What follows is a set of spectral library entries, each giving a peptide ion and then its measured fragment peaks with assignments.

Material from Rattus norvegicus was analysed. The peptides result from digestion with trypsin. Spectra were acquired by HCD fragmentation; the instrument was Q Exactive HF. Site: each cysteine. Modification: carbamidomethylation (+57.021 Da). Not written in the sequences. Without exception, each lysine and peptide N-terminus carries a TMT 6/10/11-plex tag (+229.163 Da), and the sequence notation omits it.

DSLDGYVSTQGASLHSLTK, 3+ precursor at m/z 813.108
(101.071,8) [imm(Q)] (110.072,60) [imm(H)] (120.081,8) (133.044,4) (136.076,20) [imm(Y)]
(175.119,11) (183.150,6) (211.146,6) (212.104,7) [internal TQ-H2O] (217.119,5)
(225.100,6) [internal HS] (230.115,5) [internal TQ] (230.170,32) [intact tag] (248.183,5) (290.145,14)
(294.191,6) (326.148,4) (338.184,4) [internal SLH] (339.204,6) (345.197,9) [b1]
(376.277,33) [y1] (398.747,9) [y5-H2O 2+] (407.754,47) [y5 2+] (440.719,6) (464.302,6) [y6 2+]
(477.324,45) [y2] (490.253,11) (507.812,7) [y7 2+] (520.334,11) (533.764,7)
(543.337,5) [y8 2+] (545.315,13) [b3] (571.839,12) [y9 2+] (575.290,6) (587.377,6)
(590.409,37) [y3] (601.388,49) (602.379,9) (607.363,13) (627.363,7) [y10-NH3 2+]
(660.340,35) [b4] (667.834,7) (676.346,19) (676.833,25) (677.443,100) [y4]
(686.397,5) [y11 2+] (706.316,10) (717.362,19) [b5] (718.381,6) (724.314,7)
(729.912,9) [y12 2+] (747.379,5) (754.425,7) (769.461,4) (770.333,9)
(781.962,10) (785.422,18) (791.456,5) (796.493,6) [y5-H2O] (799.488,5)
(801.358,20) (803.968,5) (807.103,31) [parent-H2O 3+] (815.504,25) (852.440,6)
(858.923,5) (866.943,8) (880.428,45) [b6] (882.457,7) (889.485,8) [y15 2+]
(889.983,11) [y15 2+ M+1] (915.470,5) (915.918,12) (916.415,22) (924.459,12) [b16 2+]
(927.585,10) [y6] (971.991,6) [b17-H2O 2+] (979.495,46) [b7] (991.469,4) (1014.622,19) [y7]
(1021.470,5) (1021.963,18) (1023.499,5) (1048.526,6) [b8-H2O] (1066.526,16) [b8]
(1078.512,6) (1085.653,5) [y8] (1140.599,8) (1142.680,19) [y9] (1149.575,9) [b9-H2O]
(1163.504,9) (1167.572,9) [b9] (1168.593,6) (1295.634,6) [b10] (1352.659,5) [b11]
(1423.706,9) [b12] (1492.719,5) [b13-H2O] (1510.733,11) [b13] (1605.810,6) [b14-H2O] (1623.814,10) [b14]
Reliability: almost certain, 99%

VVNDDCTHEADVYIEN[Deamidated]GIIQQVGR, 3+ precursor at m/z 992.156
(110.072,24) [imm(H)] (123.839,1) (136.076,2) [imm(Y)] (138.055,2) (154.522,1)
(175.119,4) [y1] (204.087,2) (217.082,2) (230.171,7) [intact tag] (232.141,5) [y2]
(267.108,2) [internal HE] (301.244,2) [a1] (329.240,6) [b1] (331.214,3) [y3] (368.162,1)
(369.170,2) (428.310,4) [b2] (453.174,2) [internal HEAD] (459.267,4) [y4] (471.743,1)
(562.774,2) (563.767,1) (571.777,11) (576.769,5) [b8-H2O 2+] (585.775,19) [b8 2+]
(585.874,1) (587.332,7) [y5] (636.296,8) (641.789,2) [b9-NH3 2+] (643.882,2)
(650.297,40) [b9 2+] (657.378,8) [b4] (676.811,2) [b10-H2O 2+] (685.817,22) [b10 2+] (694.332,2)
(700.410,7) [y6] (714.246,1) (734.321,4) [b11-H2O 2+] (742.828,3) (743.329,100) [b11 2+]
(743.488,2) (747.369,2) (772.405,12) [b5] (778.863,15) (783.854,1) [b12-H2O 2+]
(792.369,3) (792.861,46) [b12 2+] (813.505,3) (814.498,2) (841.431,2)
(860.395,7) (865.404,4) (865.885,2) [b13-NH3 2+] (870.517,43) [y8] (870.714,2)
(874.395,22) [b13 2+] (890.969,1) (898.983,12) (899.484,27) (916.935,2)
(930.936,8) [b14 2+] (939.537,2) (950.424,1) (953.512,3) (964.504,2)
(968.522,3) [y9-NH3] (970.510,3) (970.783,18) (971.761,3) (974.514,1)
(975.535,1) (978.028,1) (978.532,10) (985.544,32) [y9] (986.159,4) [parent-H2O 3+]
(986.531,14) (986.806,2) (990.461,1) (995.460,8) [b15 2+] (1005.487,4) [a7]
(1015.483,4) [b7-H2O] (1033.485,16) [b7] (1052.978,4) [b16 2+] (1081.484,2) [b17 2+] (1096.576,3) [y10-H2O]
(1098.562,2) (1114.587,33) [y10] (1138.545,1) (1157.412,1) (1170.546,4) [b8]
(1194.570,2) [b19 2+] (1227.672,20) [y11] (1373.721,2) [y12-NH3] (1390.733,25) [y12] (1410.638,2)
(1485.648,2) [b11] (1489.805,8) [y13] (1604.829,6) [y14] (1675.870,7) [y15] (1804.901,3) [y16]
Reliability: almost certain, 99%

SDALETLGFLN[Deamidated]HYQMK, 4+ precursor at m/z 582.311
(101.072,7) [imm(Q)] (102.056,29) [imm(E)] (110.072,14) [imm(H)] (120.081,62) [imm(F)] (136.076,6) [imm(Y)]
(156.077,10) (159.092,37) (166.086,17) (169.134,7) (175.119,7)
(177.102,17) (185.092,7) (187.144,15) (195.076,11) (201.124,10)
(205.098,8) (213.087,71) (216.759,16) (217.082,8) (217.102,9)
(223.108,14) (225.098,15) (229.119,7) (230.170,26) [intact tag] (253.092,11)
(258.109,6) (285.087,11) (288.203,22) (298.175,23) (302.112,16)
(326.172,28) (341.146,28) (366.177,11) [internal LN[Deamidated]H] (376.276,70) [y1] (402.259,9)
(412.183,86) (414.718,10) (415.208,7) (432.231,20) [b2] (433.298,67)
(457.262,10) (468.255,25) [y5 2+] (489.361,8) (503.267,62) [b3] (507.318,31) [y2]
(516.758,13) (517.264,17) (525.765,26) [y6 2+] (526.275,11) (542.274,6)
(543.222,47) (546.381,8) (562.335,26) (570.266,13) (573.302,13)
(588.349,17) (616.351,67) [b4] (628.352,40) (630.361,13) (632.309,26)
(635.376,45) [y3] (652.873,10) (655.843,7) [y8 2+] (656.312,23) (659.359,17)
(661.872,25) (675.348,15) (676.384,37) (684.355,48) [y9 2+] (687.341,7)
(697.408,10) (711.408,17) (713.447,10) (717.396,15) [a5] (719.956,7)
(733.330,6) (740.427,7) (741.436,98) (745.395,100) [b5] (759.400,17)
(760.942,6) (761.431,8) (772.439,8) (776.436,7) (789.458,11)
(798.439,62) [y4] (802.428,9) (823.519,6) (828.433,42) [b6-H2O] (846.443,39) [b6]
(858.474,12) (869.437,8) (870.433,10) (887.460,20) (935.508,10) [y5]
(953.515,75) (957.409,7) (1016.540,7) [b8] (1050.523,15) [y6] (1066.597,13)
Reliability: almost certain, 99%

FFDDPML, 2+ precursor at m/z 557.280
(101.071,3) (104.053,18) [imm(M)] (110.072,5) (116.071,4) (120.081,25) [imm(F)]
(132.102,11) [y1] (133.086,9) (136.076,6) (143.117,2) (153.103,4)
(158.117,2) (159.092,4) (166.086,3) (169.133,4) (175.120,4)
(176.161,3) (183.112,5) (185.092,6) (196.061,5) (197.129,4)
(199.109,3) (201.105,4) (211.108,4) (217.133,11) (217.902,21)
(219.804,2) (220.110,2) (229.102,2) (230.171,24) [intact tag] (242.152,3)
(243.377,3) (245.129,11) (248.181,3) (263.140,8) [y2] (304.310,2)
(310.696,2) (336.237,5) (343.255,2) (345.199,3) (346.177,5)
(360.198,3) [y3] (376.277,27) (377.239,8) [b1] (384.763,25) (398.247,2)
(408.113,2) (418.201,2) (426.210,6) (440.277,5) (444.267,7)
(473.329,9) (475.345,10) (475.790,3) (482.207,3) (489.359,7)
(505.321,5) (507.299,4) (519.770,2) (524.310,6) [b2] (525.764,4)
(526.311,3) (533.279,4) (534.773,6) (574.411,3) (591.383,2)
(592.329,4) (616.354,2) (618.398,4) (639.335,22) [b3] (644.413,3)
(646.360,12) (647.376,7) (656.365,4) (671.470,16) (672.465,3)
(682.372,2) (705.420,3) (719.455,4) (720.435,2) (736.352,6) [b4-H2O]
(739.395,3) (740.392,4) (753.356,5) (754.361,100) [b4] (754.517,4)
(755.945,5) (756.441,8) (756.947,9) (757.456,11) (759.449,18)
(768.519,12) (790.487,4) (851.414,12) [b5] (858.513,10) (869.557,4)
(954.455,5) [a6] (955.499,4) (956.502,4) (982.461,4) [b6] (1047.563,4)
Reliability: highly likely, 95%

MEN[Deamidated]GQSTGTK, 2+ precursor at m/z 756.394
(100.943,3) (107.967,17) (135.338,3) (138.055,6) (151.514,3)
(158.964,5) (168.536,3) (173.149,3) (175.119,4) (175.157,5)
(217.168,21) (217.195,12) (230.171,43) [intact tag] (232.979,3) (248.181,4)
(272.516,3) (304.305,6) (333.216,7) [a1] (361.210,11) [b1] (376.276,20) [y1]
(409.158,2) (409.240,3) (462.260,4) [a2] (477.326,3) [y2] (482.945,3)
(490.253,24) [b2] (508.264,19) (534.346,9) [y3] (561.276,3) (587.498,3)
(592.361,3) (604.277,5) (605.281,100) [b3] (605.393,3) (610.301,3)
(635.391,7) [y4] (662.302,5) [b4] (722.427,8) [y5] (723.820,4) (725.385,3)
(734.375,7) (734.895,5) (747.388,11) [parent-H2O 2+] (747.893,17) [parent-H2O 2+ M+1] (748.372,5)
(850.471,3) [y6] (877.390,4) [b6] (889.494,3) [y7-H2O] (907.506,88) [y7] (976.524,7)
(978.445,5) [b7] (1022.528,14) [y8] (1136.497,4) [b9] (1151.572,11) [y9] (1282.620,6)
(1336.627,4) (1337.672,4) (1353.649,16) (1354.658,26) (1358.687,4)
(1550.984,4)
Reliability: almost certain, 99%